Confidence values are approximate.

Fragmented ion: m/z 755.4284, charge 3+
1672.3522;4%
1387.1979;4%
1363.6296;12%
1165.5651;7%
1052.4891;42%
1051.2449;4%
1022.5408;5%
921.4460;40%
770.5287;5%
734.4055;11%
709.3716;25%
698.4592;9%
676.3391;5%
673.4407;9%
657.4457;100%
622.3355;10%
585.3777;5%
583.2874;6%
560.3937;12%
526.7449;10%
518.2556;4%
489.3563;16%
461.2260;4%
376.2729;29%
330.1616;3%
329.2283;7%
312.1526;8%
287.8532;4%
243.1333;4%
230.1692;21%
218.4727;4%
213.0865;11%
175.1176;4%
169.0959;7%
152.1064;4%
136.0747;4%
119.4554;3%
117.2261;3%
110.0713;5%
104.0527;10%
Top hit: [+229.1629]-TQYSPDMLESLIPAIK[+229.1629]
Conf.: 0.99
Modified residues: a TMT 6/10/11-plex tag on the N-terminus and a TMT 6/10/11-plex tag on K16; Formula: C97[13C]8H172N20[15N]2O30S; Monoisotopic mass: 2263.2540 Da; Error: +4.2 ppm; Intensity explained: 78%; Protein's organism: Gallus gallus; Residues the ladder does not order: T1-Y3, P5-D6, E9-L11
Peak assignments: M immonium (104.0527), Y immonium (136.0747), PA internal (169.0959), PD internal (213.0865), tag ion (230.1692), LE internal (243.1333), LES-H2O internal (312.1526), y4^2 (329.2283), LES internal (330.1616), y1 (376.2729), y2 (489.3563), y3 (560.3937), b3 (622.3355), y4 (657.4457), b4 (709.3716), y5 (770.5287), b6 (921.4460), b7 (1052.4891), b8 (1165.5651), b10-H2O (1363.6296)

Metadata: In terms of species, the sample is from Gallus gallus. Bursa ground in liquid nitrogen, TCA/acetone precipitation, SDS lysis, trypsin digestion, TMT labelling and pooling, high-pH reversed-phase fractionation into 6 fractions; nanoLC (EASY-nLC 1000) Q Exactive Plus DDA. Digestion: trypsin. Run on Q Exactive Plus, fragmented with HCD.